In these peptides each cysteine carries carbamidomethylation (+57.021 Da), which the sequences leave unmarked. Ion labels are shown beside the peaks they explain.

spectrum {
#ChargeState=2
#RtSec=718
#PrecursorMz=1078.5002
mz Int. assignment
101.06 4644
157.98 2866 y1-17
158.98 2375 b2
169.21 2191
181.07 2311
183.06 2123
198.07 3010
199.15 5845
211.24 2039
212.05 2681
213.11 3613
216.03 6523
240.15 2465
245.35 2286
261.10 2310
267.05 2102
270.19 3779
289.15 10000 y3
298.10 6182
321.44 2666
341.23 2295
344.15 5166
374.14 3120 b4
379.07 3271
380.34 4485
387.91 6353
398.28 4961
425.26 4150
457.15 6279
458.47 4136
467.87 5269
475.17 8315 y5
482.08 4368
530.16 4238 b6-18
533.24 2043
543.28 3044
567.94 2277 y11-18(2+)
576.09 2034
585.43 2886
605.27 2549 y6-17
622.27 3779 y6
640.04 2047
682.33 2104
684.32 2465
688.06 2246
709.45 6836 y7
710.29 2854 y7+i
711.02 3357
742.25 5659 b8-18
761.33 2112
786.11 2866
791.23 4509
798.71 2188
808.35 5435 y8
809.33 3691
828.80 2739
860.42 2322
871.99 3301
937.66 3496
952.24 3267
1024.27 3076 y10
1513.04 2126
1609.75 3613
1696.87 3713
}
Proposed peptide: ASQSSSPDMLQSEVSFSVGGR (99%)
Mods: none
Theoretical neutral mass: 2154.9852 Da
Mass error: +0.3 ppm
Intensity explained: 27%
Cleavages seen: 8 of 20
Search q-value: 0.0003
Measured neutral mass: 2154.986 Da

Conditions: The sample was digested using trypsin. Measurements were performed with Orbitrap Fusion Lumos as the instrument. Fragment tolerance: 0.5 m/z.